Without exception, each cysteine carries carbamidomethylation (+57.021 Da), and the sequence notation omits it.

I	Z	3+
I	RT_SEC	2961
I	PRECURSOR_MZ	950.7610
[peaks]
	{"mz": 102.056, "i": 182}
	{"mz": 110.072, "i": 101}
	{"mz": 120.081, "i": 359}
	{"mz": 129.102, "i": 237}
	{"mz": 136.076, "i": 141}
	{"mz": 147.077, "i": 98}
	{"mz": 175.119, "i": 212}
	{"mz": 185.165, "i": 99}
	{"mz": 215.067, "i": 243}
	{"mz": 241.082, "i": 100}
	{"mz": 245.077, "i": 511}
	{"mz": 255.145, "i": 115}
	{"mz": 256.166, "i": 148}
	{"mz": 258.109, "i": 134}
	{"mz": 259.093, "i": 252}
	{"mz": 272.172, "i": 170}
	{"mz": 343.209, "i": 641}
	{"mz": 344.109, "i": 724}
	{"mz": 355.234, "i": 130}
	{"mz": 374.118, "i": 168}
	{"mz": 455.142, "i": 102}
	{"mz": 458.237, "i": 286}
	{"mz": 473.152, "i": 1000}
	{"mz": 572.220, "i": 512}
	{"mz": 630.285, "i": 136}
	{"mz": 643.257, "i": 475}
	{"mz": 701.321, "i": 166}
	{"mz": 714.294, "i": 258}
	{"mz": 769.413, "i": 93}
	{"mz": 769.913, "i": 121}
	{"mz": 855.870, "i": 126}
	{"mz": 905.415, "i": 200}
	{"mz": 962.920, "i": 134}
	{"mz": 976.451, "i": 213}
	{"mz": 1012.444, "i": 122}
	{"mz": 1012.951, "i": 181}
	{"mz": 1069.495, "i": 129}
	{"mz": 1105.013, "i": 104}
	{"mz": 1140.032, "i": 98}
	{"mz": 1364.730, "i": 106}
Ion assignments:
y1	175.119
y2	272.172
y3	343.209
y4	458.237
y6	630.285
y7	701.321
y9	905.415
y10	976.451
y17 2+	855.870
y19 2+	962.920
y20 2+	1012.444
y23 2+	1140.032
b2	215.067
b3	344.109
b4	473.152
b5	572.220
b6	643.257
b7	714.294
y2-NH3	255.145
b4-H2O	455.142
internal EE-H2O	241.082
internal DE	245.077
internal AAL	256.166
internal EE	259.093
internal VAAL	355.234
internal DEE	374.118
immonium E	102.056
immonium F	120.081
y20 2+ isotope	1012.951
Putative peptide: [Acetyl]-GDEEVAALVVDNGSGMCKAGFAGDDAPR (99%)
PTMs: acetylation on the N-terminus | Error: +0.5 ppm | Neutral mass: 2849.261 Da | Order not shown by the fragments: G1-D2, V10-D11, N12-K18, G20-F21, G23-D24

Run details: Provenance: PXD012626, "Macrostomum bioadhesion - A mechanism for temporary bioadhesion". The analysed material came from Macrostomum lignano. Sample details: strain: DV1. Digestion enzyme: trypsin. Fragmentation: HCD; instrument: Q Exactive.